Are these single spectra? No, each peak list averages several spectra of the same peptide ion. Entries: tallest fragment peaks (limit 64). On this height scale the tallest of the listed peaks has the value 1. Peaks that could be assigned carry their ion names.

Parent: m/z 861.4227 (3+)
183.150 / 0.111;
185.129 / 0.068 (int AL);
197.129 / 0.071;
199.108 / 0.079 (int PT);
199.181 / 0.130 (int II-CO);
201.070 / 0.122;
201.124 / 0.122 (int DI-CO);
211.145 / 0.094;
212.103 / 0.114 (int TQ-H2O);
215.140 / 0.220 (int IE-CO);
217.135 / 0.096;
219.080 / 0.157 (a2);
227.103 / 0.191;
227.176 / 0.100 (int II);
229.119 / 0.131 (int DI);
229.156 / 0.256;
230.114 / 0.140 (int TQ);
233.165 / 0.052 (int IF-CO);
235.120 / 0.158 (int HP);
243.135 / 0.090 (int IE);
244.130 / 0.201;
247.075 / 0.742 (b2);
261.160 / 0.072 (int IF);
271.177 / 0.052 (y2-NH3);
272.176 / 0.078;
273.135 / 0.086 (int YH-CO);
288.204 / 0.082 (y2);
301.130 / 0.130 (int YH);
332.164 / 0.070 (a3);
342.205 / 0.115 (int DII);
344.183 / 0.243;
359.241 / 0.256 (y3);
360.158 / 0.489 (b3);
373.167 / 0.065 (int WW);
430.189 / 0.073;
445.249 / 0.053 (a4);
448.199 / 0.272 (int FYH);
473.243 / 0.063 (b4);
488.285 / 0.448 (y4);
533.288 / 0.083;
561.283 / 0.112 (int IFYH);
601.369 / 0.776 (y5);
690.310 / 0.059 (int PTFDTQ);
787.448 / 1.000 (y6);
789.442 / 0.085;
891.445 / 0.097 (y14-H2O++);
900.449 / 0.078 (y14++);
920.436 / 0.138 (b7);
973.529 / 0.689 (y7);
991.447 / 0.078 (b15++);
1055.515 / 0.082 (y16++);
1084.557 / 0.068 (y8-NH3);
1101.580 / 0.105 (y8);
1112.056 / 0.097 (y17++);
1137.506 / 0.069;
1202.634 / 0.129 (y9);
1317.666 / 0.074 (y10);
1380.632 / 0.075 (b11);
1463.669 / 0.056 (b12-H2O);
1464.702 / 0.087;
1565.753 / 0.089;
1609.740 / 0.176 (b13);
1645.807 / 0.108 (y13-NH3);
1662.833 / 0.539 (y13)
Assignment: MDIIFYHPTFDTQWWIEALR, 0.99
Chemical formula: C124H172N28O31S
Protein match: Glyoxylate/hydroxypyruvate reductase A (ghrA, P75913)
Species: Escherichia coli

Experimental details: Source organism: Escherichia coli. Fragmentation: HCD.